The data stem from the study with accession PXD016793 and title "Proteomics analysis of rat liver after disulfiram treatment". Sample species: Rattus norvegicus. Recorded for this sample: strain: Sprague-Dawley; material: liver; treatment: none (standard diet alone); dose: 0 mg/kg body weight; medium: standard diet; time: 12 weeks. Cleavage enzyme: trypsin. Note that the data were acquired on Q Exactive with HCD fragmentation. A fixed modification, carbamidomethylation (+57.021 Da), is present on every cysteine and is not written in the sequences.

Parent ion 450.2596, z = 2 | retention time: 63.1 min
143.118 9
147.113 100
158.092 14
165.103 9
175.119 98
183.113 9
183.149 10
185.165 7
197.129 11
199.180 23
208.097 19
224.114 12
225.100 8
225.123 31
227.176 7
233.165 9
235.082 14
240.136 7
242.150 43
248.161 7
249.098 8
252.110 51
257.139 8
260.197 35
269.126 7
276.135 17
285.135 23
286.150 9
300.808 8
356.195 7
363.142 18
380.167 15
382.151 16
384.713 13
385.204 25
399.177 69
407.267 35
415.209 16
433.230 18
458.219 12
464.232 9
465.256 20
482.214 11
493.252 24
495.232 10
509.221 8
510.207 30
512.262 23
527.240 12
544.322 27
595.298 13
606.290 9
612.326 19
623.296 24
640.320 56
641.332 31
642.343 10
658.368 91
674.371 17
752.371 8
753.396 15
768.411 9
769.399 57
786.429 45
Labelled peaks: 147.11: y1; 260.20: y2; 407.27: y3; 544.32: y4; 658.37: y5; 786.43: y6; 242.15: b2; 356.20: b3; 493.25: b4; 640.32: b5; 769.40: y6-NH3; 385.20: y6-NH3(2+); 225.12: b2-NH3; 623.30: b5-NH3; 465.26: a4; 612.33: a5; 224.11: internal NH-CO; 252.11: internal NH; 257.14: internal HF-CO; 285.14: internal HF; 380.17: internal QNH; 399.18: internal NHF; 512.26: internal NHFI; 527.24: internal QNHF
Candidates:
1. LQNHFIK | high
Modifications: none
Theoretical neutral mass: 898.5025 Da
Mass error: +2.4 ppm
Share of listed intensity explained: 59%
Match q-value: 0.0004
Measured neutral mass: 898.505 Da